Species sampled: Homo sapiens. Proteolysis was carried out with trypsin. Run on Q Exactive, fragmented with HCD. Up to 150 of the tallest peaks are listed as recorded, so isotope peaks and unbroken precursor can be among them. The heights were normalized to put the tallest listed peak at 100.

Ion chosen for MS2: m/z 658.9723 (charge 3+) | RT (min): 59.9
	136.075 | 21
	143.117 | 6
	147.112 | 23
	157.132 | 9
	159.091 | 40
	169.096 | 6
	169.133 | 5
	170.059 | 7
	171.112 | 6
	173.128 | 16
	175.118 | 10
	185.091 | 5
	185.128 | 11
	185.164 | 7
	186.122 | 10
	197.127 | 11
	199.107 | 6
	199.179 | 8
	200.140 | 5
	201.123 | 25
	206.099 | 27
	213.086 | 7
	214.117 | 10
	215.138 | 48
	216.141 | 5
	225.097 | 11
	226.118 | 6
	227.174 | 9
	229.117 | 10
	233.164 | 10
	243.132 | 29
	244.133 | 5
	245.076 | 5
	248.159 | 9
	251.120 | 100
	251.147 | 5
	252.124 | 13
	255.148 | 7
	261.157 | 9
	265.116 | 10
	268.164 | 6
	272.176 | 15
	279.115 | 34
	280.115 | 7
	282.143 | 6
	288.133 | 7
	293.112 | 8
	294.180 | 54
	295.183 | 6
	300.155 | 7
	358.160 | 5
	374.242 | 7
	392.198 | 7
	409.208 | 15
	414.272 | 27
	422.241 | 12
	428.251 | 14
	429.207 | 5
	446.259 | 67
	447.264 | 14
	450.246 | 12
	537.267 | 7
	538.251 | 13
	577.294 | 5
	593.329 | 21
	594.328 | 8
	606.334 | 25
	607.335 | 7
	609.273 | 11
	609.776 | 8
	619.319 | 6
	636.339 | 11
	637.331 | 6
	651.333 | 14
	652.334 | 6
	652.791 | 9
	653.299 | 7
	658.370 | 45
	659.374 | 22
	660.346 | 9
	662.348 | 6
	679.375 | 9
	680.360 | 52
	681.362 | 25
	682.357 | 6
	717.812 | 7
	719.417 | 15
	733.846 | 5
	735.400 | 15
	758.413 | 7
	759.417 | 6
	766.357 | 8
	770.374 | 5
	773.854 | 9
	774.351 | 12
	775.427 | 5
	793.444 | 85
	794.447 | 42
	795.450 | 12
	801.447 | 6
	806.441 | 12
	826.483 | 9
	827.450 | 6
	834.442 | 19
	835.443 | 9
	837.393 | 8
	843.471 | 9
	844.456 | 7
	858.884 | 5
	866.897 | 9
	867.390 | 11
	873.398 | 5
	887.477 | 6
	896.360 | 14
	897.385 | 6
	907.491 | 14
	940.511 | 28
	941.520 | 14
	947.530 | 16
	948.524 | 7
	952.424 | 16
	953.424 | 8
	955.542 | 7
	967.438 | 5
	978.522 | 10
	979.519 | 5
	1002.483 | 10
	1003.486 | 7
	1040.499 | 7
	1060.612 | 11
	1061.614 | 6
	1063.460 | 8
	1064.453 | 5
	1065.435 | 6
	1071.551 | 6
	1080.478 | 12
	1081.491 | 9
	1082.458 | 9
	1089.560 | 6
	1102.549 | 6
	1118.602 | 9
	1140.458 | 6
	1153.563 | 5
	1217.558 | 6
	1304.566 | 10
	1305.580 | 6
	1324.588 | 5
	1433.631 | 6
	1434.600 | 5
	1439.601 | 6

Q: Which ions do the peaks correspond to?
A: 147.112 y1 +K, 294.180 y2 +F, 409.208 y3 +D, 538.251 y4 +E, 651.333 y5 +I, 766.357 y6 +D, 837.393 y7 +A, 952.424 y8 +D, 1080.478 y9 +Q, 1217.558 y10 +H, 609.273 y10++, 1304.566 y11 +S, 652.791 y11++, 1433.631 y12 +E, 773.854 y13++ +L, 866.897 y14++ +W, 243.132 b2 +IE, 429.207 b3 +W, 1324.588 b11, 1063.460 y9-NH3, 215.138 a2, 300.155 internal ADI, 358.160 internal DIE, 159.091 immonium W, 216.141 a2 M+1, 295.183 y2 M+1, 609.776 y10++ M+1, 652.334 y5 M+1, 774.351 y13++ M+1, 953.424 y8 M+1, 1305.580 y11 M+1

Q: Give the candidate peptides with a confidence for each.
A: IEWLESHQDADIEDFK (99%)

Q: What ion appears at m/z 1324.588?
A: m/z 1324.588 is assigned as b11, that is, the first 11 residues (IEWLESHQDAD), charge 1+.

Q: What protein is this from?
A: Endoplasmic reticulum chaperone BiP (HSPA5, P11021), residues 602 to 617.

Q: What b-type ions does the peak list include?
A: b2, b3 and b11.